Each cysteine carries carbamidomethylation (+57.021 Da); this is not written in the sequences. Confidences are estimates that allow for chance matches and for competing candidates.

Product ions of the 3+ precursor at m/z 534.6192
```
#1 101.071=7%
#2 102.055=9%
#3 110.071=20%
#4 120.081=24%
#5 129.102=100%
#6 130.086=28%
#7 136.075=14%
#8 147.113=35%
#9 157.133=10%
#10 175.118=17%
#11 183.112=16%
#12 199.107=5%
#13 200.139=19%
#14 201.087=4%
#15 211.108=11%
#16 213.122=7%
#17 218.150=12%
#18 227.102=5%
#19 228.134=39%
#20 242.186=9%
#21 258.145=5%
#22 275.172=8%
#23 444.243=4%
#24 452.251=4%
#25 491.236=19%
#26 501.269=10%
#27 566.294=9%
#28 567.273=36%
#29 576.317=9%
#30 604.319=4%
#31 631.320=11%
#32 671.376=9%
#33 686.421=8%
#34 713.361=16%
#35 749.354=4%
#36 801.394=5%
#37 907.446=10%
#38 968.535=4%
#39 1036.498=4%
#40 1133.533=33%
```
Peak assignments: {"y1": 147.11, "y2": 218.15, "y4": 452.25, "y5": 566.29, "y6": 713.36, "y8": 907.45, "y10": 1133.53, "y10(2+)": 567.27, "y11(2+)": 631.32, "b2": 228.13, "y1-H2O": 129.10, "y1-NH3": 130.09, "b2-NH3": 211.11, "b5-NH3(2+)": 275.17, "a2": 200.14, "internal-PE-CO": 199.11, "internal-PE": 227.10, "internal-LK": 242.19, "imm(E)": 102.06, "imm(H)": 110.07, "imm(F)": 120.08}
Interpretation: LNLKPEGHFNFSAK (prob. 99%)
Modified residues: none
Molecular formula: C74H112N20O20
Calculated monoisotopic mass: 1600.8362 Da
Precursor error: -0.3 ppm
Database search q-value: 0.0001

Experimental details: Digestion: trypsin. Measured on Q Exactive.